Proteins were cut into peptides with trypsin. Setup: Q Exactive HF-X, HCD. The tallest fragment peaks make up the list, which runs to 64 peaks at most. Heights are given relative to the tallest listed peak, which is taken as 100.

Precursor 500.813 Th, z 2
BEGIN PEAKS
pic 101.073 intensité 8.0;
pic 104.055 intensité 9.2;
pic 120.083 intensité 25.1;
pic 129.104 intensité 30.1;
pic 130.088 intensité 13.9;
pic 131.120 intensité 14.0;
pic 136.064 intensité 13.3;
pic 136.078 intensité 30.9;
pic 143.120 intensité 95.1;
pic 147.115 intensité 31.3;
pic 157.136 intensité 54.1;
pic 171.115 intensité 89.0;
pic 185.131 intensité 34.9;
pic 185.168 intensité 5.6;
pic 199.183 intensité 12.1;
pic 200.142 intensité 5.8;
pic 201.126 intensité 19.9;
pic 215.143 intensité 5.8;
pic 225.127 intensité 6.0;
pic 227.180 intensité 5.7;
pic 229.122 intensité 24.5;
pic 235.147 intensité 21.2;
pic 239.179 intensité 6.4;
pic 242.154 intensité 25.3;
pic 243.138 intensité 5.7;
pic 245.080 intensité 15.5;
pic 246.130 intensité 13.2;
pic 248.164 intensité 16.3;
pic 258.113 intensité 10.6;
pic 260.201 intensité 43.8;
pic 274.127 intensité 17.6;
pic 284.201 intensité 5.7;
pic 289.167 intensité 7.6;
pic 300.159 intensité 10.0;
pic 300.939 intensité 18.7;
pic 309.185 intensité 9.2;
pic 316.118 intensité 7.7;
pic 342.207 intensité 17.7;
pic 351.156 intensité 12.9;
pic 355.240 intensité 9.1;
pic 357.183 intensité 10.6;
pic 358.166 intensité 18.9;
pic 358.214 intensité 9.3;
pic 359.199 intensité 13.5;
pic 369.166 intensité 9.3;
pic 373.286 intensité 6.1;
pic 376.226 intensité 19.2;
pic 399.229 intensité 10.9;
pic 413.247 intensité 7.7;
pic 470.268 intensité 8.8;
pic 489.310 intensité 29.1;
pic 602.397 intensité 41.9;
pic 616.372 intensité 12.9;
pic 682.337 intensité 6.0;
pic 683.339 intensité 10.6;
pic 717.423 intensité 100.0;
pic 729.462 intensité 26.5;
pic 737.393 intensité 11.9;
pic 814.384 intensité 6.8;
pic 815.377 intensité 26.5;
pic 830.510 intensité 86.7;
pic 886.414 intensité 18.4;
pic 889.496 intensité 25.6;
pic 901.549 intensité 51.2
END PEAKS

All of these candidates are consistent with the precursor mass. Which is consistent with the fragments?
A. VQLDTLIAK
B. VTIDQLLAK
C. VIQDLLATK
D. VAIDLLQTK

Result: D, VAIDLLQTK. Matching b and y ions: 2 for A, 3 for B, 3 for C and 11 for D.

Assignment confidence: secure
Peak labels: 147.12 = y1+; 248.16 = y2+; 376.23 = y3+; 489.31 = y4+; 602.40 = y5+; 717.42 = y6+; 830.51 = y7+; 901.55 = y8+; 171.12 = b2+; 284.20 = b3+; 399.23 = b4+; 129.10 = y1-H2O+; 130.09 = y1-NH3+; 358.21 = y3-H2O+; 359.20 = y3-NH3+; 143.12 = a2+; 157.14 = int. AI-CO; 185.13 = int. AI; 199.18 = int. LL-CO; 201.13 = int. ID-CO; 227.18 = int. LL; 229.12 = int. ID; 242.15 = int. LQ; 300.16 = int. AID; 342.21 = int. IDL; 355.24 = int. LLQ; 413.25 = int. AIDL; 470.27 = int. DLLQ; 101.07 = immonium Q